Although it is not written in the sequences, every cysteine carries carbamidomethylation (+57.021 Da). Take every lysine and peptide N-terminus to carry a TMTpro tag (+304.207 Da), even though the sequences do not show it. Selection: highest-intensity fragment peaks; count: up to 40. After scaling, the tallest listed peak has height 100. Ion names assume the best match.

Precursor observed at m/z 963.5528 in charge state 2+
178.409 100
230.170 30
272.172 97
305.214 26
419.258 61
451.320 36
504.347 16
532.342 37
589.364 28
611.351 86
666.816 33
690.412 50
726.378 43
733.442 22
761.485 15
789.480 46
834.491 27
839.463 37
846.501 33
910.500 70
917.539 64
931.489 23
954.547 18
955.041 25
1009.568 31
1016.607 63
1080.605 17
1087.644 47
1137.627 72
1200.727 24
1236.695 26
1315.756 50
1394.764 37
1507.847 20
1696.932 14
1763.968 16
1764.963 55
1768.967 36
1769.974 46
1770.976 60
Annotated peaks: 305.214: cleaved tag, 419.258: b1, 451.320: y1, 504.347: a2, 532.342: b2, 589.364: b3, 611.351: y2, 690.412: b4, 726.378: y3, 761.485: a5, 789.480: b5, 839.463: y4, 846.501: b6, 910.500: y5, 917.539: b7, 954.547: parent-H2O²⁺, 955.041: parent-NH3²⁺, 1009.568: y6, 1016.607: b8, 1080.605: y7, 1087.644: b9, 1137.627: y8, 1200.727: b10, 1236.695: y9, 1315.756: b11, 1394.764: y11, 1507.847: y12
Sequence: NLGTVGAVALDCK - 99%
Modifications: only the fixed ones; Elemental formula: C71[13C]14H146N18[15N]4O25S; Monoisotopic mass: 1925.0901 Da; Mass error: +0.5 ppm; Bonds covered: 12 of 12; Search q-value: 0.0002; Protein: Isoaspartyl peptidase/L-asparaginase (ASRGL1, Q7L266); Species: Homo sapiens; Order not fixed by the main ion series: none

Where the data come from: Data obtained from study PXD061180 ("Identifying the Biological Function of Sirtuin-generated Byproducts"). The biological source of the sample is Homo sapiens. Sample conditions: strain: HCT116; material: cell lysate; extract: soluble fraction after 48-58 °C heat gradient; multiplexed treatments: water control, O-acetyl-ADP-ribose, ADP-ribose, nicotinamide, NAD, AMP (1 mM each). Protein digestion was performed with trypsin. Instrument: Orbitrap Fusion Lumos; fragmentation: HCD.